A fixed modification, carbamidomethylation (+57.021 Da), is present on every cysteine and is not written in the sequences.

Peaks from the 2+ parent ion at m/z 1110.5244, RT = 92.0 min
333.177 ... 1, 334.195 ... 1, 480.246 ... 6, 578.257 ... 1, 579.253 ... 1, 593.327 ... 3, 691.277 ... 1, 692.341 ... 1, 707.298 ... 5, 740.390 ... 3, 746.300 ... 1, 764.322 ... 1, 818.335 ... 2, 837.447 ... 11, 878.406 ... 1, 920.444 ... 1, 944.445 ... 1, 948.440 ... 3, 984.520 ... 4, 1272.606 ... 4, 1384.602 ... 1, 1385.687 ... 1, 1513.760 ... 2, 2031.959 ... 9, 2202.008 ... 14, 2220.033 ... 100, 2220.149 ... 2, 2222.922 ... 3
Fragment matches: 333.177: y3+, 480.246: y4+, 578.257: b6+, 593.327: y5+, 707.298: b7+, 740.390: y6+, 746.300: b8-H2O+, 764.322: b8+, 818.335: b9-NH3+, 837.447: y7+, 920.444: a10+, 948.440: b10+, 984.520: y8+, 1272.606: y10+, 1385.687: y11+, 1513.760: y13+, 2031.959: y18+, 2220.033: prec+
Peptide: TSFGNAEGALCQFPFLFEGK
Match confidence: secure, 99%
Alternatives: none in contention
Calculated mass: 2219.0357 Da
Share of listed intensity explained: 85%
Bonds covered: 12 of 19
Source protein: Matrix metalloproteinase-9 (MMP9, B5X4C7)
Residues the ladder does not order: T1-S2, F3-A6, C11-Q12, E18-K20

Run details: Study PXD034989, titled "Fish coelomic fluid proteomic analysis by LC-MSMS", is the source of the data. Proteolytic enzyme: trypsin. Run on timsTOF Pro.